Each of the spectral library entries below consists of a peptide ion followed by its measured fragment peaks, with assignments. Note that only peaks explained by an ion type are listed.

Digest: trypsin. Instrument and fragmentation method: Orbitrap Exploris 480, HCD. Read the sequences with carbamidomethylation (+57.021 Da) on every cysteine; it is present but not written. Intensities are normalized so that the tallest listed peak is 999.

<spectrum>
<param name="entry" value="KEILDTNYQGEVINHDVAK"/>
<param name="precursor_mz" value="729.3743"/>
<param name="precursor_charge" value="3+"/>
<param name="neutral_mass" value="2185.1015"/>
<MZ>101.071 102.055 129.102 130.086 136.076 147.113 218.150 228.134 240.134 317.219 371.230 398.717 432.247 448.257 484.315 489.252 541.287 569.304 599.345 683.346 723.697 794.392 796.431 814.430 851.906 895.498 908.445 935.453 964.989 977.491 1020.507 1024.549 1029.517 1081.564 1192.588 1209.631 1291.621</MZ>
<abundance>294 114 999 149 938 352 170 106 243 117 170 138 102 126 142 104 133 183 176 414 257 133 533 500 182 294 217 186 229 262 112 135 150 772 144 133 156</abundance>
<annotation>"imm. Q" "imm. E" "y1-H2O" "y1-NH3" "imm. Y" "y1" "y2" "internal IN" "b2-H2O" "y3" "b3" "y7^2+" "y4" "y8^2+" "b4" "b8^2+" "y10^2+" "y5" "b5" "y6" "parent-NH3^3+" "y14^2+" "y7" "b7" "y15^2+" "y8" "y16^2+" "b16^2+" "y17^2+" "b8" "b18^2+" "y9" "y18^2+" "y10" "y11-NH3" "y11" "b11"</annotation>
</spectrum>
Certainty: 0.99

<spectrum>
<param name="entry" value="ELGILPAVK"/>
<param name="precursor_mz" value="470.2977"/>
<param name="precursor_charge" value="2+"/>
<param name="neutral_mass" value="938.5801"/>
<MZ>102.055 129.102 130.086 143.118 147.113 169.097 171.113 183.149 199.180 211.145 215.139 225.123 227.175 228.173 243.134 246.181 264.181 268.166 282.144 282.182 284.196 300.155 317.219 381.250 395.229 405.776 414.271 508.314 527.355 640.442 697.461 810.546</MZ>
<abundance>91 588 74 443 150 100 142 37 328 29 860 252 271 23 127 131 42 143 24 45 56 51 68 83 132 24 999 21 862 97 853 39</abundance>
<annotation>"a1" "y1-H2O" "y1-NH3" "internal LG-CO" "y1" "internal PA" "internal LG" "internal LP-CO" "internal IL-CO" "internal LP" "a2" "b2-H2O" "internal IL" "y2-H2O" "b2" "y2" "y5^2+" "internal PAV" "b3-H2O" "internal LPA" "internal LGI" "b3" "y3" "internal GILP" "b4-H2O" "y8^2+" "y4" "b5-H2O" "y5" "y6" "y7" "y8"</annotation>
</spectrum>
Certainty: 0.99

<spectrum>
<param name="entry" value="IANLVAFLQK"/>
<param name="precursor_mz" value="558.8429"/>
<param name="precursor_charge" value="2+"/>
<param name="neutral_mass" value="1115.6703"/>
<MZ>101.071 120.081 129.102 130.086 147.113 157.133 185.128 257.159 258.144 275.170 299.171 388.255 398.239 535.323 606.360 705.429 818.513 932.556 986.559 1003.594</MZ>
<abundance>326 579 377 127 268 702 678 100 191 187 857 222 153 288 826 999 348 706 128 520</abundance>
<annotation>"imm. Q" "imm. F" "y1-H2O" "y1-NH3" "y1" "a2" "b2" "y2-H2O" "y2-NH3" "y2" "b3" "y3" "internal ANLV" "y4" "y5" "y6" "y7" "y8" "y9-NH3" "y9"</annotation>
</spectrum>
Certainty: 0.99